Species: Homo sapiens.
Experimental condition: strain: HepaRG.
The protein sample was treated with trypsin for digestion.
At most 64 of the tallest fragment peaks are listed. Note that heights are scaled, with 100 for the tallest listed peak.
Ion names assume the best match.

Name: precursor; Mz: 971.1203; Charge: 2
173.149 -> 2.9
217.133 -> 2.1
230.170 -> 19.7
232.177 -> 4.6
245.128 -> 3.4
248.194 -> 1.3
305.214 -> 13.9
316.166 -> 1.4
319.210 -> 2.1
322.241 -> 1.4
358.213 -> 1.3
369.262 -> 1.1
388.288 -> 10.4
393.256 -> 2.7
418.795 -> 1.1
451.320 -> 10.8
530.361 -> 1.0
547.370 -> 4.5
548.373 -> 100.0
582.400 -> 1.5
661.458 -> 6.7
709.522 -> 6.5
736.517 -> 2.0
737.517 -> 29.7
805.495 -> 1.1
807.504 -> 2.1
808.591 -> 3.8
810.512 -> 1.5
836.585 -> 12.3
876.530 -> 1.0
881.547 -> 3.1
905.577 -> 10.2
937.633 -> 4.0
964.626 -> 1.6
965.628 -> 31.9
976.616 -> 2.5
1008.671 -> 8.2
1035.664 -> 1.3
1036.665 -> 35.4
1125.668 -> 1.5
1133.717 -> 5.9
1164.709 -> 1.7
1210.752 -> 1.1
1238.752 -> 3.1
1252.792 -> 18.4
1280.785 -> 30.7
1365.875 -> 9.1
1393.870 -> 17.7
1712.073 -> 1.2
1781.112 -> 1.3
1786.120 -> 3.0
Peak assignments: 217.13 [internal PF-28], 245.13 [internal PF], 305.21 [whole tag], 316.17 [internal APF], 358.21 [internal PFI], 451.32 [y1], 530.36 [y2-18], 548.37 [y2], 661.46 [y3], 709.52 [a1], 737.52 [b1], 808.59 [a2], 836.59 [b2], 905.58 [y5], 937.63 [a3], 965.63 [b3], 976.62 [y6], 1008.67 [a4], 1036.67 [b4], 1133.72 [b5], 1252.79 [a6], 1280.79 [b6], 1365.88 [a7], 1393.87 [b7]
Match: (+304.21)-K(+304.21)VEAPFIPK(+304.21)
Conf.: 99%
Runners-up: none
Calculated monoisotopic mass: 1940.2281 Da | Error: -1.0 ppm | Bonds covered: 8 of 8 | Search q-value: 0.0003 | Precursor neutral mass: 1940.226 Da